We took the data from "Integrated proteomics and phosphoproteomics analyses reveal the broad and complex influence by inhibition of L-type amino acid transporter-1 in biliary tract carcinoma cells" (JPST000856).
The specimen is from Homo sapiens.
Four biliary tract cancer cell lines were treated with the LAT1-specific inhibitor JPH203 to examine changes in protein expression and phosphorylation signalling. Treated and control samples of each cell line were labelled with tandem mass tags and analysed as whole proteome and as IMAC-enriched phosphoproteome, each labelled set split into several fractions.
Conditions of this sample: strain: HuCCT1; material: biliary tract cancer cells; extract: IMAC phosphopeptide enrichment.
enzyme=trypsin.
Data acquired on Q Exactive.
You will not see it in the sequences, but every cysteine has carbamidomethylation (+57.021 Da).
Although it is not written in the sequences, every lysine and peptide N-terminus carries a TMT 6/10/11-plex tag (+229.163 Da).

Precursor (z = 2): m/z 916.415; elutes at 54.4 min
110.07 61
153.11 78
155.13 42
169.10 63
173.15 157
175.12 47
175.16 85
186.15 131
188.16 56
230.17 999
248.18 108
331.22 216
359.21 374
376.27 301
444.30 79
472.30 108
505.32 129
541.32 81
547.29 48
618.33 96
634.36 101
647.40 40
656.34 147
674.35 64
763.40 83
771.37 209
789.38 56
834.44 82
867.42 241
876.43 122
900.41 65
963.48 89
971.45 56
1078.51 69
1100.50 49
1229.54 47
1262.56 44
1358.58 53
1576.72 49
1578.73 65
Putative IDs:
1) EIS[+79.9663]DDEAEEEK	confident
Elemental formula: C67[13C]8H121N14[15N]2O34P; Matched intensity: 73%; Bonds covered: 9 of 10; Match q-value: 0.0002; Precursor neutral mass: 1830.815 Da; Residues the ladder does not order: S3-D4
Peak identities:
110.07 61 ?
153.11 78 ?
155.13 42 ?
169.10 63 ?
173.15 157 ?
175.12 47 ?
175.16 85 ?
186.15 131 ?
188.16 56 ?
230.17 999 intact tag
248.18 108 ?
331.22 216 a(1)+
359.21 374 b(1)+
376.27 301 y(1)+
444.30 79 a(2)+
472.30 108 b(2)+
505.32 129 y(2)+
541.32 81 b(3)-H3PO4+
547.29 48 ?
618.33 96 ?
634.36 101 y(3)+
647.40 40 ?
656.34 147 b(4)-H3PO4+
674.35 64 ?
763.40 83 y(4)+
771.37 209 b(5)-H3PO4+
789.38 56 ?
834.44 82 y(5)+
867.42 241 p-H3PO4++
876.43 122 ?
900.41 65 b(6)-H3PO4+
963.48 89 y(6)+
971.45 56 b(7)-H3PO4+
1078.51 69 y(7)+
1100.50 49 b(8)-H3PO4+
1229.54 47 b(9)-H3PO4+
1262.56 44 y(9)-H3PO4+
1358.58 53 b(10)-H3PO4+
1576.72 49 ?
1578.73 65 ?